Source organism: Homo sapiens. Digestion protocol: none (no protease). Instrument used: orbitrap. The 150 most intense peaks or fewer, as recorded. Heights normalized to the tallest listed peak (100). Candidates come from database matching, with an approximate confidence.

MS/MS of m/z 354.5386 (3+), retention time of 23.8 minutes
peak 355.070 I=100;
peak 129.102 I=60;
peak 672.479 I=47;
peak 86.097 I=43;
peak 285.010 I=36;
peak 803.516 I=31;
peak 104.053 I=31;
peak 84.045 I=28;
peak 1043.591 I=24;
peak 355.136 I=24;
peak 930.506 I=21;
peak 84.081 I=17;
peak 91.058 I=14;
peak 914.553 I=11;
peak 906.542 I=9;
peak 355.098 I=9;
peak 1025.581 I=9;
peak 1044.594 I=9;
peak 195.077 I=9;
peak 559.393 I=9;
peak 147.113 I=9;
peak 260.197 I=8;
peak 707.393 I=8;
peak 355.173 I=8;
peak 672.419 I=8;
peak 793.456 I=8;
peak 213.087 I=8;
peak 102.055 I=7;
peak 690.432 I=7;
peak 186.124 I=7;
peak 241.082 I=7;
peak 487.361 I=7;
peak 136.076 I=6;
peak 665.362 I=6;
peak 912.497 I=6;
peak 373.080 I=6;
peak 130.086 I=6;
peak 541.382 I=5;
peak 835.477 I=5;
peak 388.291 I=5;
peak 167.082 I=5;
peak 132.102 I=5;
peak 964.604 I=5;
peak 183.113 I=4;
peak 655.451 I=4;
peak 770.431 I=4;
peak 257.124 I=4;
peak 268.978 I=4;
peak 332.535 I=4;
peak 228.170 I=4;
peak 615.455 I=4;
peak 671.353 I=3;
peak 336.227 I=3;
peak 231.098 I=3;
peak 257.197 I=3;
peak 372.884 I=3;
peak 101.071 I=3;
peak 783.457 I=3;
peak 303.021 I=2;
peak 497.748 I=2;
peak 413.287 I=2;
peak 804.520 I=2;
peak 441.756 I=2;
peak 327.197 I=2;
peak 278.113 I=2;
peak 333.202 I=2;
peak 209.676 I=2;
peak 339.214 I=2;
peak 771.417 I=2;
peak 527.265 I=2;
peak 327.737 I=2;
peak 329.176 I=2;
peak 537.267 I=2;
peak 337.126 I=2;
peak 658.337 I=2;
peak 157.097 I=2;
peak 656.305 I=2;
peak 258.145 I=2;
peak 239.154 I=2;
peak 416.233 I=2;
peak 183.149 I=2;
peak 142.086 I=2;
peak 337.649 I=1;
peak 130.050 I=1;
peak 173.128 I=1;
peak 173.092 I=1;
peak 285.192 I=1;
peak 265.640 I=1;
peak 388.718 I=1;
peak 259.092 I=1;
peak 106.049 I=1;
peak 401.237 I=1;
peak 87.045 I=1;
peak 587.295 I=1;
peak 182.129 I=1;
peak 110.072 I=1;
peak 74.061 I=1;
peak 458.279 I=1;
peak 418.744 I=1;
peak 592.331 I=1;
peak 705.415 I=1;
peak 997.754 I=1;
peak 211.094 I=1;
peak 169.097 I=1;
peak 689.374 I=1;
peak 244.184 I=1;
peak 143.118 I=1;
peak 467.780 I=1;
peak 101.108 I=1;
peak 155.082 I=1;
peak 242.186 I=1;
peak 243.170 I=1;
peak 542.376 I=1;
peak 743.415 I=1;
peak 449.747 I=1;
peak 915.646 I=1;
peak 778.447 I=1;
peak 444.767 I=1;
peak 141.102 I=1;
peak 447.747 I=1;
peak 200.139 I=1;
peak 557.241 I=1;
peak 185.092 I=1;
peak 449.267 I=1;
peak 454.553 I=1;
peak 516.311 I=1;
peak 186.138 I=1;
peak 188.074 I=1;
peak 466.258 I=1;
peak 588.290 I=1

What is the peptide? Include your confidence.
EEMGKVKKI (secure, 99%)

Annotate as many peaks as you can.
132.102 y1
260.197 y2
388.291 y3
487.361 y4
244.184 y4 2+
615.455 y5
672.479 y6
803.516 y7
259.092 b2
930.506 b8
242.186 y2-H2O
243.170 y2-NH3
186.138 y3-NH3 2+
655.451 y6-NH3
914.553 y8-H2O
241.082 b2-H2O
557.241 b5-H2O
656.305 b6-H2O
912.497 b8-H2O
102.055 a1
231.098 a2
285.192 internal-GKV
413.287 internal-GKVK
416.233 internal-MGKV
84.045 immonium E-H2O
84.081 immonium K-NH3
86.097 immonium L/I
101.108 immonium K
104.053 immonium M
804.520 y7 iso1

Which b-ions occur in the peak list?
b2 and b8.

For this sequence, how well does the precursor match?
The error is -1.0 ppm, given a calculated m/z of 354.5390.

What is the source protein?
UMP-CMP kinase (CMPK1, P30085), residues 167 to 175.